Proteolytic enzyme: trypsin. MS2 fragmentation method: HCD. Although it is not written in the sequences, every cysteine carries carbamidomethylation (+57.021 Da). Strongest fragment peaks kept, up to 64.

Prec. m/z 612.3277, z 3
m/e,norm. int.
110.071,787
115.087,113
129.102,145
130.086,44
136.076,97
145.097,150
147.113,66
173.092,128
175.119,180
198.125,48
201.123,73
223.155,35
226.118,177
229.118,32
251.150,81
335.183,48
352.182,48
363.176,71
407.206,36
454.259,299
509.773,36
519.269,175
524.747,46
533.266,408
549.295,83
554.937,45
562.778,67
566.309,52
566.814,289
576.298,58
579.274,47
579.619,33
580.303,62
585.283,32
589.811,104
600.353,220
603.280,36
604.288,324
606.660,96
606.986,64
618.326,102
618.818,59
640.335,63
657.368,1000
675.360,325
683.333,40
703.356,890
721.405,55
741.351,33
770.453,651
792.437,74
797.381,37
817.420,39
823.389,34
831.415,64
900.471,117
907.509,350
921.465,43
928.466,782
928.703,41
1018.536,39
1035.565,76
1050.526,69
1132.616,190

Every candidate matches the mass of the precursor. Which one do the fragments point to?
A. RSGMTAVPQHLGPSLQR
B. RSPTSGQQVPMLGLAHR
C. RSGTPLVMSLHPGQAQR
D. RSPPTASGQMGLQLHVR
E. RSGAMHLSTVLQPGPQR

Option: A; peptide: RSGMTAVPQHLGPSLQR. b and y ions matched to peaks: 16 for A, 2 for B, 2 for C, 1 for D and 1 for E.

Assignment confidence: 99%
What each peak is: {"657.37": "y6", "703.36": "b7", "110.07": "immonium H", "928.47": "b9", "770.45": "y7", "533.27": "b10(2+)", "907.51": "y8", "675.36": "a7", "604.29": "b6", "454.26": "y8(2+)", "566.81": "y10(2+)", "600.35": "y5", "1132.62": "y10", "175.12": "y1", "226.12": "int. PQ", "145.10": "int. TA-CO", "173.09": "int. TA", "900.47": "a9", "589.81": "b11(2+)", "618.33": "b12(2+)", "606.66": "p-NH3(3+)", "251.15": "int. HL", "1035.57": "y9", "201.12": "int. SL", "363.18": "int. PQH", "831.42": "y16-NH3(2+)", "640.34": "y6-NH3", "352.18": "b7(2+)", "198.13": "int. PQ-CO", "524.75": "b10-NH3(2+)", "1018.54": "y9-NH3", "509.77": "y9-NH3(2+)", "223.16": "int. HL-CO"}